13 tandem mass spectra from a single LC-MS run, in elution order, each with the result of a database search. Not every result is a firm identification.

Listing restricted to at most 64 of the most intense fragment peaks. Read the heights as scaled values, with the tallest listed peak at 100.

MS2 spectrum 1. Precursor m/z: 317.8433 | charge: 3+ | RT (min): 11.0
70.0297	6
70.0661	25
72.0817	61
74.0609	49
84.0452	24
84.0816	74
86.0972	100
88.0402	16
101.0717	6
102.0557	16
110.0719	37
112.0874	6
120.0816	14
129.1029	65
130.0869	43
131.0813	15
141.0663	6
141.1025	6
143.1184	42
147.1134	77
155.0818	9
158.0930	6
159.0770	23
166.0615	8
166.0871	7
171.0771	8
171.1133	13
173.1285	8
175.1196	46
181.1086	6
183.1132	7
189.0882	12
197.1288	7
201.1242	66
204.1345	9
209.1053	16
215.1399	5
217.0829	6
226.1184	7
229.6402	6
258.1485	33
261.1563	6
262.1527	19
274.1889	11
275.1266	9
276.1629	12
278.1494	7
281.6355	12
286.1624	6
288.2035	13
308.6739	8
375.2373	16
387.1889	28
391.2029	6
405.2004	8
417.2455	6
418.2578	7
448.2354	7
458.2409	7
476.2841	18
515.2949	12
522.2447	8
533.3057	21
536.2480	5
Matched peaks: 147.1134 y1 +K; 74.0609 y1²⁺; 261.1563 y2 +N; 131.0813 y2²⁺; 391.2029 y6²⁺; 171.1133 b2 +AV; 129.1029 y1-H2O; 130.0869 y1-NH3; 143.1184 a2; 72.0817 immonium V; 84.0816 immonium K-NH3; 110.0719 immonium H; 120.0816 immonium F
Matches:
1. AVHHFVNK [30%]
2. another sequence or form [70%]

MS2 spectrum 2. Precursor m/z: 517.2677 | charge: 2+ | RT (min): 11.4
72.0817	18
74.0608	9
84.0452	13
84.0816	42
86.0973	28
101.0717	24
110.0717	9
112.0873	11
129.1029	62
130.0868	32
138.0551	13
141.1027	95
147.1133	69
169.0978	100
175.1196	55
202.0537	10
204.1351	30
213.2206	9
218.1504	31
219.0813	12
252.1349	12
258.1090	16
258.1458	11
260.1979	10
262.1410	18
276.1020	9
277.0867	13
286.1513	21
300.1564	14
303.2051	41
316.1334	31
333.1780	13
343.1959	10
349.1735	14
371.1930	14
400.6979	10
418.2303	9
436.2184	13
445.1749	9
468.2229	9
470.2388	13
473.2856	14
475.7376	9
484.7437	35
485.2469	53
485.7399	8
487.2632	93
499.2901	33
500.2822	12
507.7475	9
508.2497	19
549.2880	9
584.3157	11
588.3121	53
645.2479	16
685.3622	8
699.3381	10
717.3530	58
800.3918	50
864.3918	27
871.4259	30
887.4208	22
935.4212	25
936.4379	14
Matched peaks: 147.1133 y1 +K; 262.1410 y2 +D; 349.1735 y3 +S; 549.2880 y5 +VT; 485.2469 b5; 584.3157 b6 +V; 685.3622 b7 +T; 887.4208 b9 +SD; 129.1029 y1-H2O; 130.0868 y1-NH3; 468.2229 b5-NH3; 72.0817 immonium V; 74.0608 immonium T; 84.0816 immonium K-NH3; 112.0873 immonium R-NH3
Matches:
1. RVGGDVTSDK [99%]
Theoretical neutral mass: 1032.5200 Da; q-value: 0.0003; Protein: Leucine--tRNA ligase, mitochondrial (LARS2, Q15031)

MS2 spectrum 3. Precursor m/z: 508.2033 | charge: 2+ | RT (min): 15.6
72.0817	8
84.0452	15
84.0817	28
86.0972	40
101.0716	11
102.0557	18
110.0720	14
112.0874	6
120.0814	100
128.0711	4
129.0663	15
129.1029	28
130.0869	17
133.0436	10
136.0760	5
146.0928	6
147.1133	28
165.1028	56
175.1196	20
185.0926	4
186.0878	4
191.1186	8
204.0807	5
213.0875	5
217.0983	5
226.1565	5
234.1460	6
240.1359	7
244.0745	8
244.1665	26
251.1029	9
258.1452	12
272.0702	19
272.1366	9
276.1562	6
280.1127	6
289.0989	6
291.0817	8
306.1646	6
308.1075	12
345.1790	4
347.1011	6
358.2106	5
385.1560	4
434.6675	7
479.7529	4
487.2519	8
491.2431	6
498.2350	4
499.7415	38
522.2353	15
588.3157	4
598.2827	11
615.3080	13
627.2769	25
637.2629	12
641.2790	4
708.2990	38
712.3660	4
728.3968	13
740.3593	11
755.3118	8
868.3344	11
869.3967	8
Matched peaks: 147.1133 y1 +K; 234.1460 y2 +S; 522.2353 y4 +C[Carbamidomethyl]Q; 637.2629 y5 +D; 708.2990 y6 +A; 868.3344 y7 +C[Carbamidomethyl]; 434.6675 y7²⁺; 308.1075 b2 +FC[Carbamidomethyl]; 129.1029 y1-H2O; 130.0869 y1-NH3; 345.1790 y3-NH3; 280.1127 a2; 347.1011 C[Carbamidomethyl]AD internal; 84.0452 immonium Q-NH3; 84.0817 immonium K-NH3; 101.0716 immonium Q; 120.0814 immonium F; 133.0436 immonium C(cam)
Matches:
1. FC[Carbamidomethyl]ADC[Carbamidomethyl]QSK [99%]
Theoretical neutral mass: 1014.3899 Da; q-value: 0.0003; Protein: Stromal membrane-associated protein 2 (SMAP2, Q8WU79)

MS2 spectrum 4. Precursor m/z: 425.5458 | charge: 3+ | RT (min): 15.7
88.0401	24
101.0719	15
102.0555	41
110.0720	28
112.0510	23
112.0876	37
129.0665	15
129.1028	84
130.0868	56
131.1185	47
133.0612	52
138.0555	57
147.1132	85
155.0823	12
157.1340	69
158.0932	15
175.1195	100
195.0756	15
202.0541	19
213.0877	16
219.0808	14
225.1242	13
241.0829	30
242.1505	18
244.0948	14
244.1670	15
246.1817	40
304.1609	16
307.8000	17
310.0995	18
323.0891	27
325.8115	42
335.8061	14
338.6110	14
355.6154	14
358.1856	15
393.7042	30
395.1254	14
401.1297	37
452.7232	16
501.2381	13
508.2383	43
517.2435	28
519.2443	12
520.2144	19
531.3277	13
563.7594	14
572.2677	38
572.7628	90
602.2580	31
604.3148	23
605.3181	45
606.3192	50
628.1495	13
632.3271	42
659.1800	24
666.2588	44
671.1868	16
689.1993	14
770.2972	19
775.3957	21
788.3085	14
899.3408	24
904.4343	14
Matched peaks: 147.1132 y1 +K; 246.1817 y2 +V; 531.3277 y4 +RE; 775.3957 y6 +ED; 904.4343 y7 +E; 452.7232 y7²⁺; 517.2435 y8²⁺ +E; 242.1505 b2 +LQ; 129.1028 y1-H2O; 130.0868 y1-NH3; 508.2383 y8-H2O²⁺; 572.2677 y9-H2O²⁺; 572.7628 y9-NH3²⁺; 225.1242 b2-NH3; 88.0401 immonium D; 101.0719 immonium Q; 102.0555 immonium E; 112.0876 immonium R-NH3
Matches:
1. LQEEEDREVK [99%]
Theoretical neutral mass: 1273.6150 Da; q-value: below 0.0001; Protein: Ras association domain-containing protein 2 (RASSF2, P50749)

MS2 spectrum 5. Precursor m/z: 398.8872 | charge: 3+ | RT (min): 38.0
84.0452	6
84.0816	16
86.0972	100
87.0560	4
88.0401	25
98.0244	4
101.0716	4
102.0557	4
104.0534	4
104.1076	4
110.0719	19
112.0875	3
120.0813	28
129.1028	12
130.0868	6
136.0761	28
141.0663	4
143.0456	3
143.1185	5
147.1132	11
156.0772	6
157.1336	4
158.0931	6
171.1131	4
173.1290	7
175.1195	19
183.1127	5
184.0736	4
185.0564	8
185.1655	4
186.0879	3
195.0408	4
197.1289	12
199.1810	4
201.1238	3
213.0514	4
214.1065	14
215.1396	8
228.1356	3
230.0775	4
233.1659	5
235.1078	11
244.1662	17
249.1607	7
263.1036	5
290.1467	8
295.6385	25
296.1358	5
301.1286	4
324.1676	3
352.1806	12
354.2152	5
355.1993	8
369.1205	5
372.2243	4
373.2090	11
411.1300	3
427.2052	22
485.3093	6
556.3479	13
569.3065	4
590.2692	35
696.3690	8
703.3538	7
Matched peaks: 147.1132 y1 +K; 373.2090 y3 +PE; 696.3690 y6 +SVH; 228.1356 b2 +LN; 129.1028 y1-H2O; 130.0868 y1-NH3; 355.1993 y3-H2O; 324.1676 SVH internal; 84.0452 immonium E-H2O; 84.0816 immonium K-NH3; 86.0972 immonium L/I; 87.0560 immonium N; 102.0557 immonium E; 110.0719 immonium H
Matches:
1. LNASLSVHPEK [90%]
Theoretical neutral mass: 1193.6404 Da; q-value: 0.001; Protein: Kelch domain-containing protein 4 (KLHDC4, Q8TBB5)

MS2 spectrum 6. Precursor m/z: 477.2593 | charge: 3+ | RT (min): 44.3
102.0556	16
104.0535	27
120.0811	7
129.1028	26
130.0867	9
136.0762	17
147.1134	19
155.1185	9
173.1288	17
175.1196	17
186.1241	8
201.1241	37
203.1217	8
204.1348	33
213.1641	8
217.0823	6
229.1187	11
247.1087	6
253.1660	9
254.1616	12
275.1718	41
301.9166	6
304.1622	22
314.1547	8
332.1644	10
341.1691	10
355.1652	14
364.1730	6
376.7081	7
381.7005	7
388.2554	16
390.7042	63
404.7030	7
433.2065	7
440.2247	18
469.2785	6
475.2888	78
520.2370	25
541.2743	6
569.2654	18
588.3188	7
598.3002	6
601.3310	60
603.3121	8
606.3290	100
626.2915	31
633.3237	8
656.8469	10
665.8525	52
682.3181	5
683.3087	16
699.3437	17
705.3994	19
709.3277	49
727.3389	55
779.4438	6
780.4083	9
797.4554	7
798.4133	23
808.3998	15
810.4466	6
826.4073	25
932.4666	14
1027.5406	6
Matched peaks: 175.1196 y1 +R; 304.1622 y2 +E; 433.2065 y3 +E; 520.2370 y4 +S; 633.3237 y5 +L; 932.4666 y8 +PTT; 601.3310 y10²⁺ +LR; 665.8525 y11²⁺ +E; 229.1187 b2 +VE; 797.4554 b7; 656.8469 y11-H2O²⁺; 779.4438 b7-H2O; 201.1241 a2; 102.0556 immonium E
Matches:
1. VELRPTTLSEER [99%]
Theoretical neutral mass: 1428.7573 Da; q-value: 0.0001; Protein: Uncharacterized protein C15orf39 (C15orf39, Q6ZRI6)
Looks chimeric with: RPGEEGTVMSLAGK (3+, m/z 477.91): 147.1134 y1; 204.1348 y2; 254.1616 b2; 275.1718 y3; 388.2554 y4; 440.2247 b4; 475.2888 y5; 569.2654 b5; 606.3290 y6; 626.2915 b6; 705.3994 y7; 727.3389 b7; 826.4073 b8

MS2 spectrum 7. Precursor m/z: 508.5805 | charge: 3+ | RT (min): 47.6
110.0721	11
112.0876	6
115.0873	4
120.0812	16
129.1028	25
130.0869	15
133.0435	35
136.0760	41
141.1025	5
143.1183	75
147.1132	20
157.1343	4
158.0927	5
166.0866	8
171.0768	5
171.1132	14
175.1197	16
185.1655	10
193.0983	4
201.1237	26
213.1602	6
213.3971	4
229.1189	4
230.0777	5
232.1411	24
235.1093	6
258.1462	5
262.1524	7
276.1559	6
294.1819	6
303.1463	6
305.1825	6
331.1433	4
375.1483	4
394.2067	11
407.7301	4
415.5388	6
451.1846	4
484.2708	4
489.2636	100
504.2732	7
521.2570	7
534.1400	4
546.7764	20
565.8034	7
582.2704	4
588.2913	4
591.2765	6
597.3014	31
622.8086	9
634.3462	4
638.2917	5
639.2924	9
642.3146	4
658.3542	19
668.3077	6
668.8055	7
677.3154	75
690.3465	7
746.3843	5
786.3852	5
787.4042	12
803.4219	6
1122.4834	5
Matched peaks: 175.1197 y1 +R; 232.1411 y2 +G; 658.3542 y6; 407.7301 y7²⁺ +R; 489.2636 y8²⁺ +Y; 546.7764 y9²⁺ +D; 597.3014 y10²⁺ +T; 677.3154 y11²⁺ +C[Carbamidomethyl]; 171.1132 b2 +GL; 331.1433 b3 +C[Carbamidomethyl]; 158.0927 y1-NH3; 588.2913 y10-H2O²⁺; 668.3077 y11-H2O²⁺; 668.8055 y11-NH3²⁺; 638.2917 b11-NH3²⁺; 143.1183 a2; 303.1463 a3; 201.1237 SL internal; 112.0876 immonium R-NH3; 133.0435 immonium C(cam); 136.0760 immonium Y
Matches:
1. GLC[Carbamidomethyl]TDYRPSLEGR [99%]
Theoretical neutral mass: 1522.7198 Da; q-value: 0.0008; Protein: Vacuolar protein sorting-associated protein 11 homolog (VPS11, Q9H270)

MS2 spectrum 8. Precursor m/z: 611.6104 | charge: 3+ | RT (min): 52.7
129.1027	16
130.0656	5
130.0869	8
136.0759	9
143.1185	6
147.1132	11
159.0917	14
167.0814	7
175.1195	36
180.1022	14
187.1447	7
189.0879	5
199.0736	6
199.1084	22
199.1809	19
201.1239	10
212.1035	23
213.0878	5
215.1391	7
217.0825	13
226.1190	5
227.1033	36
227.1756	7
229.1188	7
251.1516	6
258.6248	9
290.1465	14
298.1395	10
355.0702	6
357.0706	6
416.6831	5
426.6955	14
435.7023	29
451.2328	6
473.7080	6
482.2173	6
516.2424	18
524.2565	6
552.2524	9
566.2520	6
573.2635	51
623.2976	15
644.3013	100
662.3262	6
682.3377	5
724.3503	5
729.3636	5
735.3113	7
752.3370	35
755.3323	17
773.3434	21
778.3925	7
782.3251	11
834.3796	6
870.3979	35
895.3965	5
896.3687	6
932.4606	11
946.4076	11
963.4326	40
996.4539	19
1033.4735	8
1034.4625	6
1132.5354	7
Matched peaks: 175.1195 y1 +R; 290.1465 y2 +D; 516.2424 y4 +PE; 258.6248 y4²⁺; 573.2635 y5 +G; 644.3013 y6 +A; 773.3434 y7 +E; 870.3979 y8 +P; 435.7023 y8²⁺; 552.2524 b4; 623.2976 b5 +A; 752.3370 b6 +E; 963.4326 b8 +PN; 482.2173 b8²⁺; 755.3323 y7-H2O; 426.6955 y8-H2O²⁺; 946.4076 b8-NH3; 473.7080 b8-NH3²⁺; 199.1084 EP-CO internal; 201.1239 DL-CO internal; 212.1035 PN internal; 226.1190 AGP internal; 227.1033 EP internal; 229.1188 DL internal; 251.1516 LH internal; 298.1395 AEP internal; 451.2328 LHAE internal; 159.0917 immonium W
Matches:
1. WDLHAEPNPEAGPEDR [99%]
Theoretical neutral mass: 1831.8125 Da; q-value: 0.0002; Protein: Diacylglycerol kinase zeta (DGKZ, Q13574)

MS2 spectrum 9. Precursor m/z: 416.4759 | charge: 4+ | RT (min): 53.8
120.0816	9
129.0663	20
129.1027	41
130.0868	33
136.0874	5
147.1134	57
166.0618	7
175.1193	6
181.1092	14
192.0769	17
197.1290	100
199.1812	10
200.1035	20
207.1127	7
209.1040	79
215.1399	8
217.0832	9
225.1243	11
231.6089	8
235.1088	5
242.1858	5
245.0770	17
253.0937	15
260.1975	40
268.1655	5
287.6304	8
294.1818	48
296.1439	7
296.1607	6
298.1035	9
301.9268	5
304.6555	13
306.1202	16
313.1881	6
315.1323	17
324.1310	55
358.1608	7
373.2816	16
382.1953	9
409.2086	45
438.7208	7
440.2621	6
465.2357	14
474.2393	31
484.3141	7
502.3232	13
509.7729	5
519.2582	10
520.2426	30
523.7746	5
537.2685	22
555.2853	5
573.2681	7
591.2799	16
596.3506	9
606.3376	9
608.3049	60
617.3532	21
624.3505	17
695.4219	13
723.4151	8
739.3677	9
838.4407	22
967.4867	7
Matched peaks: 147.1134 y1 +K; 260.1975 y2 +L; 373.2816 y3 +I; 502.3232 y4 +E; 617.3532 y5 +D; 209.1040 b2 +AH; 324.1310 b3 +D; 382.1953 b7²⁺; 474.2393 b9²⁺ +PS; 523.7746 b10²⁺ +V; 129.1027 y1-H2O; 130.0868 y1-NH3; 242.1858 y2-H2O; 484.3141 y4-H2O; 306.1202 b3-H2O; 465.2357 b9-H2O²⁺; 181.1092 a2; 358.1608 DEI internal; 440.2621 PSVR internal; 624.3505 PSVRPS internal
Matches:
1. AHDPSVRPSVDEILK [99%]
Theoretical neutral mass: 1661.8737 Da; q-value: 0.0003; Protein: Mixed lineage kinase domain-like protein (MLKL, Q8NB16)

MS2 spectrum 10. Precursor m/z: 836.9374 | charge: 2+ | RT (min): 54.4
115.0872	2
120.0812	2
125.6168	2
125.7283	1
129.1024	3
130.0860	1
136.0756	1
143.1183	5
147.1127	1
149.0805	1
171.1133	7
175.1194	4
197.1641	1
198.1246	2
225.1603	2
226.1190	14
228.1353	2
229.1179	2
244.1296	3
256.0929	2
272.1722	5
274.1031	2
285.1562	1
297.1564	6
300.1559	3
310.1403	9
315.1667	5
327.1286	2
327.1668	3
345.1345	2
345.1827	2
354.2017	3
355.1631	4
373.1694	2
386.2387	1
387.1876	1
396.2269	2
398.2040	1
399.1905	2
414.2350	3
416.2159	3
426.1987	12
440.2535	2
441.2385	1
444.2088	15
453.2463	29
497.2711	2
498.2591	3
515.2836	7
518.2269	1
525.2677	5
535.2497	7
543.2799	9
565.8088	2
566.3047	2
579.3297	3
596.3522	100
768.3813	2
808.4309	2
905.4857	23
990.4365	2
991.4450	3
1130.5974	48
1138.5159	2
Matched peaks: 175.1194 y1 +R; 596.3522 y5; 808.4309 y7 +PD; 905.4857 y8 +P; 453.2463 y8²⁺; 1130.5974 y10 +PQ; 171.1133 b2 +AV; 300.1559 b3 +E; 387.1876 b4 +S; 444.2088 b5 +G; 543.2799 b6 +V; 579.3297 y5-NH3; 426.1987 b5-H2O; 525.2677 b6-H2O; 143.1183 a2; 416.2159 a5; 515.2836 a6; 198.1246 PQ-CO internal; 226.1190 PQ internal; 228.1353 VQ internal; 229.1179 VE internal; 244.1296 SGV internal; 256.0929 ESG-H2O internal; 274.1031 ESG internal; 310.1403 PPD internal; 373.1694 VESG internal; 535.2497 PQPPD internal
Matches:
1. AVESGVPQPPDPPVQR [99%]
Theoretical neutral mass: 1671.8580 Da; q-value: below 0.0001; Protein: BRCA2 and CDKN1A-interacting protein (BCCIP, Q9P287)

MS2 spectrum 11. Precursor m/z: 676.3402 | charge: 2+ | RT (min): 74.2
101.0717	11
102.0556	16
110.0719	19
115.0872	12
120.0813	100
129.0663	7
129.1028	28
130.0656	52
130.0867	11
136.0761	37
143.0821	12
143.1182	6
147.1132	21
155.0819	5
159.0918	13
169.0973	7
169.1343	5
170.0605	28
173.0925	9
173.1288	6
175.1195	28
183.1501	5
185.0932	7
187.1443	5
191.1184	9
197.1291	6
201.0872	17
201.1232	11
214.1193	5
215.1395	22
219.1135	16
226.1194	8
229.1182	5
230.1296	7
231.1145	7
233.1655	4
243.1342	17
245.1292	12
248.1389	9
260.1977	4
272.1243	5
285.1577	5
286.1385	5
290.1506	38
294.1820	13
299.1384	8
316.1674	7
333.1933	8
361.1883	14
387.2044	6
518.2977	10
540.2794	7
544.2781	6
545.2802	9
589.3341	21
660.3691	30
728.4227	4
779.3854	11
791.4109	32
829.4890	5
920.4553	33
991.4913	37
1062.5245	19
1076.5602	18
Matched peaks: 175.1195 y1 +R; 518.2977 y4 +TIE; 589.3341 y5 +A; 660.3691 y6 +A; 791.4109 y7 +M; 920.4553 y8 +E; 991.4913 y9 +A; 1062.5245 y10 +A; 143.0821 b2 +AA; 290.1506 b3 +F; 361.1883 b4 +A; 387.2044 y7-H2O²⁺; 115.0872 a2; 333.1933 a4; 155.0819 AT-H2O internal; 173.0925 AT internal; 187.1443 TI-CO internal; 191.1184 AF-CO internal; 197.1291 TI-H2O internal; 201.0872 AE internal; 215.1395 TI internal; 219.1135 AF internal; 243.1342 IE internal; 272.1243 AAE internal; 102.0556 immonium E; 120.0813 immonium F
Matches:
1. AAFAAEMAATIER [99%]
Theoretical neutral mass: 1350.6602 Da; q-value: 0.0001; Protein: Transcriptional-regulating factor 1 (TRERF1, Q96PN7)

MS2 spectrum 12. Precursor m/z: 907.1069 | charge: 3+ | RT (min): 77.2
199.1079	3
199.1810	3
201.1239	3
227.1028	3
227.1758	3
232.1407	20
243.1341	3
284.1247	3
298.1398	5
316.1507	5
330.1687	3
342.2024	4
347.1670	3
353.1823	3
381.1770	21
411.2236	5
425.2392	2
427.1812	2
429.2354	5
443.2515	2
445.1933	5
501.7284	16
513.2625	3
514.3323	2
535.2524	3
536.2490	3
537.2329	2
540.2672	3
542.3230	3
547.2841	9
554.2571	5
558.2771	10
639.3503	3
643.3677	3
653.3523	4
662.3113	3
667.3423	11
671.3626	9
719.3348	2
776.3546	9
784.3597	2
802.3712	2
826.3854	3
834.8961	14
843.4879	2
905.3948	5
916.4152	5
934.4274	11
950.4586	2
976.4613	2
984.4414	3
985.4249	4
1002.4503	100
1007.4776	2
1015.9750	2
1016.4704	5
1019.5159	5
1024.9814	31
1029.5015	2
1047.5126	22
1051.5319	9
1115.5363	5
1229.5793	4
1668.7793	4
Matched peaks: 232.1407 y2 +GR; 347.1670 y3 +D; 547.2841 y5 +TV; 662.3113 y6 +D; 776.3546 y7 +N; 905.3948 y8 +E; 1002.4503 y9 +P; 501.7284 y9²⁺; 1115.5363 y10 +I; 1229.5793 y11 +N; 1668.7793 y16; 834.8961 y16²⁺; 976.4613 y19²⁺ +PGE; 1024.9814 y20²⁺ +P; 227.1758 b2 +LL; 342.2024 b3 +D; 429.2354 b4 +S; 542.3230 b5 +L; 671.3626 b6 +E; 1051.5319 b10; 984.4414 y9-H2O; 985.4249 y9-NH3; 826.3854 y16-NH3²⁺; 1015.9750 y20-H2O²⁺; 1016.4704 y20-NH3²⁺; 411.2236 b4-H2O; 653.3523 b6-H2O; 199.1810 a2; 643.3677 a6; 199.1079 EP-CO internal; 201.1239 SL internal; 227.1028 EP internal; 243.1341 LE internal; 284.1247 PGE internal; 298.1398 LDS-H2O internal; 316.1507 LDS internal; 330.1687 SLE internal; 381.1770 EPPG internal; 445.1933 DSLE internal; 535.2524 PPGEPG internal; 554.2571 PGPSTN internal
Matches:
1. LLDSLEPPGEPGPSTNIPENDTVDGR [99%]
Theoretical neutral mass: 2718.2984 Da; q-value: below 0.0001; Protein: Protein TFG (TFG, Q92734)

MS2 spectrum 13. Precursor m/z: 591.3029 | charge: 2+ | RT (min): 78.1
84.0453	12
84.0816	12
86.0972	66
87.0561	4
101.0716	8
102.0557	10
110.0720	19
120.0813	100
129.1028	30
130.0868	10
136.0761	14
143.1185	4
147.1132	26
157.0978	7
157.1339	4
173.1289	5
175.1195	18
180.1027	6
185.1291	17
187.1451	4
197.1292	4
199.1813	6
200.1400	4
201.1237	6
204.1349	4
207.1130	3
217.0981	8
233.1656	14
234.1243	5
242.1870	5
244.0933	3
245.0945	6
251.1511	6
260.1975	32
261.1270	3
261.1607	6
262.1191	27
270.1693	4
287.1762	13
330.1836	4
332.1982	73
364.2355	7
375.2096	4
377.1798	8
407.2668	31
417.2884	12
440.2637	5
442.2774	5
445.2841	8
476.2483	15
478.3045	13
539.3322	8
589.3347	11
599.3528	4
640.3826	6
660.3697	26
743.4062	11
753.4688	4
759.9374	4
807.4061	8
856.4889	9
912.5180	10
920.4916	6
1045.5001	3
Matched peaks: 175.1195 y1 +R; 377.1798 y3 +SD; 476.2483 y4 +V; 589.3347 y5 +I; 660.3697 y6 +A; 807.4061 y7 +M[Oxidation]; 920.4916 y8 +L; 262.1191 b2 +FN; 743.4062 y7-CH4SO; 856.4889 y8-CH4SO; 245.0945 b2-NH3; 234.1243 a2; 86.0972 immonium L/I; 87.0561 immonium N; 120.0813 immonium F
Matches:
1. FNLM[Oxidation]AIVSDR [99%]
Theoretical neutral mass: 1180.5910 Da; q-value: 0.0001; Protein: Ubiquitin carboxyl-terminal hydrolase isozyme L5 (UCHL5, Q9Y5K5)

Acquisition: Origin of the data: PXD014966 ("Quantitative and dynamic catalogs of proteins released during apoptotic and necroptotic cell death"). The sample under study is from Homo sapiens. Experimental condition: time: 7 h; method: label-free. enzyme=trypsin. Fragmentation | HCD.